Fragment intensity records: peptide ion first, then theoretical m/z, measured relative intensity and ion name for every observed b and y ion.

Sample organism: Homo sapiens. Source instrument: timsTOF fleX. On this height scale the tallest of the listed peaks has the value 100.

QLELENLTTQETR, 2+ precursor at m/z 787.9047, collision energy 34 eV
1) (405.209 69) = y3+
2) (533.268 15) = y4+
3) (613.319 25) = b5+
4) (634.315 69) = y5+
5) (735.363 65) = y6+
6) (840.446 78) = b7+
7) (848.447 74) = y7+
8) (962.490 100) = y8+
9) (1091.533 64) = y9+
10) (1204.617 75) = y10+
11) (1333.659 56) = y11+

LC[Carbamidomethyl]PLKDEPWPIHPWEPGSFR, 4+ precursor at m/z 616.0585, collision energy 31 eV
1) (274.122 39) = b2+
2) (488.238 58) = y8++
3) (556.767 100) = y9++
4) (563.294 7) = y5+
5) (661.836 52) = y11++
6) (692.336 47) = y6+
7) (754.875 45) = y12++
8) (803.402 44) = y13++
9) (856.423 32) = b7+
10) (867.923 34) = y14++
11) (878.416 48) = y7+
12) (925.436 45) = y15++
13) (953.476 17) = b8+
14) (975.468 74) = y8+
15) (989.484 41) = y16++
16) (1046.026 49) = y17++
17) (1112.527 18) = y9+
18) (1139.555 15) = b9+
19) (1225.611 16) = y10+
20) (1236.608 27) = b10+
21) (1322.664 7) = y11+

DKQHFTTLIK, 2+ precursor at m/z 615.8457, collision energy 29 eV
1) (575.376 25) = y5+
2) (656.315 10) = b5+
3) (722.445 100) = y6+
4) (757.363 24) = b6+
5) (858.410 12) = b7+
6) (859.504 99) = y7+
7) (971.495 49) = b8+
8) (987.562 59) = y8+
9) (1084.579 22) = b9+

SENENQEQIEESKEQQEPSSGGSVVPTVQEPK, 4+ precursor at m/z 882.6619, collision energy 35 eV
1) (399.721 74) = y7++
2) (600.335 32) = y5+
3) (701.383 44) = y6+
4) (734.886 36) = y15++
5) (798.436 100) = y7+
6) (799.407 26) = y16++
7) (897.504 36) = y8+
8) (965.917 45) = b16++
9) (996.572 28) = y9+
10) (1030.438 34) = b17++
11) (1072.454 51) = b9+
12) (1083.604 58) = y10+
13) (1122.480 20) = b19++
14) (1201.497 40) = b10+
15) (1223.018 22) = b22++
16) (1266.534 44) = b23++
17) (1316.068 28) = b24++
18) (1365.602 14) = b25++

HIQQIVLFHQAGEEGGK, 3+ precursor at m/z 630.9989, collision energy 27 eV
1) (507.267 44) = b4+
2) (530.246 40) = y10++
3) (558.819 93) = b9++
4) (576.262 52) = y6+
5) (620.352 64) = b5+
6) (622.849 89) = b10++
7) (647.299 34) = y7+
8) (686.878 73) = b12++
9) (692.865 100) = y13++
10) (751.399 64) = b13++
11) (775.358 53) = y8+
12) (820.923 76) = y15++
13) (832.504 60) = b7+
14) (844.431 10) = b15++
15) (979.572 66) = b8+
16) (1059.485 36) = y10+
17) (1172.569 10) = y11+

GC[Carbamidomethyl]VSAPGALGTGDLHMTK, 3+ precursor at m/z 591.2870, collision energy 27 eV
1) (401.200 100) = y7++
2) (451.724 89) = y8++
3) (629.271 88) = b7+
4) (629.344 70) = y5+
5) (649.332 14) = y13++
6) (728.367 65) = y15++
7) (744.371 53) = y6+
8) (801.392 39) = y7+
9) (902.440 57) = y8+
10) (971.461 50) = b11+

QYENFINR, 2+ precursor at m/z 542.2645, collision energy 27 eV
1) (289.162 76) = y2+
2) (402.246 55) = y3+
3) (421.172 77) = b3+
4) (535.215 92) = b4+
5) (549.314 86) = y4+
6) (663.357 64) = y5+
7) (792.400 100) = y6+
8) (795.367 81) = b6+
9) (955.463 46) = y7+

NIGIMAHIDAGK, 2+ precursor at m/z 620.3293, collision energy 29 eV
1) (228.134 47) = b2+
2) (275.171 47) = y3+
3) (285.156 61) = b3+
4) (390.198 61) = y4+
5) (398.240 51) = b4+
6) (503.282 46) = y5+
7) (600.317 43) = b6+
8) (640.341 9) = y6+
9) (711.378 77) = y7+
10) (737.376 32) = b7+
11) (842.419 100) = y8+
12) (850.460 32) = b8+
13) (955.503 77) = y9+
14) (965.487 55) = b9+
15) (1012.524 94) = y10+
16) (1036.524 73) = b10+

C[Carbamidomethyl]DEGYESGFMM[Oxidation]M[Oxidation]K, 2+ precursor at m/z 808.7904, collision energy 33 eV
1) (276.065 6) = b2+
2) (294.148 49) = y2+
3) (405.107 45) = b3+
4) (441.184 37) = y3+
5) (462.129 6) = b4+
6) (572.224 19) = y4+
7) (625.192 100) = b5+
8) (719.292 25) = y5+
9) (754.235 26) = b6+
10) (776.314 19) = y6+
11) (841.267 16) = b7+
12) (863.346 7) = y7+
13) (992.389 13) = y8+
14) (1045.357 12) = b9+
15) (1155.452 29) = y9+
16) (1176.397 8) = b10+
17) (1212.473 30) = y10+
18) (1341.516 11) = y11+
19) (1470.468 18) = b12+

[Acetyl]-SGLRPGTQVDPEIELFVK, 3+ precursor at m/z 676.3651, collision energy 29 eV
1) (456.257 73) = b4+
2) (487.781 67) = y8++
3) (506.334 40) = y4+
4) (575.796 98) = b11++
5) (610.331 23) = b6+
6) (635.376 36) = y5+
7) (696.859 69) = b13++
8) (711.378 73) = b7+
9) (748.460 53) = y6+
10) (839.437 62) = b8+
11) (877.503 55) = y7+
12) (938.505 54) = b9+
13) (974.556 100) = y8+
14) (1053.532 51) = b10+
15) (1089.583 22) = y9+
16) (1188.651 29) = y10+

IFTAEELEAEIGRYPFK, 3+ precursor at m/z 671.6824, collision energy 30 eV
1) (362.207 13) = b3+
2) (562.287 19) = b5+
3) (726.380 28) = y12++
4) (767.420 13) = y6+
5) (790.901 28) = y13++
6) (826.420 32) = y14++
7) (876.944 100) = y15++
8) (880.504 22) = y7+
9) (950.478 34) = y16++
10) (1009.547 13) = y8+
11) (1322.710 26) = y11+

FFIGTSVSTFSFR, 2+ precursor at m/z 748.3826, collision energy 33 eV
1) (295.144 63) = b2+
2) (408.228 26) = b3+
3) (409.219 8) = y3+
4) (465.250 58) = b4+
5) (556.288 90) = y4+
6) (566.297 48) = b5+
7) (653.329 18) = b6+
8) (657.336 40) = y5+
9) (744.367 100) = y6+
10) (752.398 11) = b7+
11) (839.430 42) = b8+
12) (843.436 60) = y7+
13) (930.468 59) = y8+
14) (1031.516 36) = y9+
15) (1088.537 84) = y10+
16) (1201.621 30) = y11+

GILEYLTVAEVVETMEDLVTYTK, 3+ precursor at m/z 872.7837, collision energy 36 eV
1) (411.224 100) = y3+
2) (512.271 22) = y4+
3) (576.303 47) = b5+
4) (611.340 82) = y5+
5) (689.387 61) = b6+
6) (724.424 54) = y6+
7) (968.494 71) = y8+
8) (1089.583 44) = b10+
9) (1099.534 45) = y9+
10) (1200.582 59) = y10+
11) (1287.719 33) = b12+
12) (1428.693 40) = y12+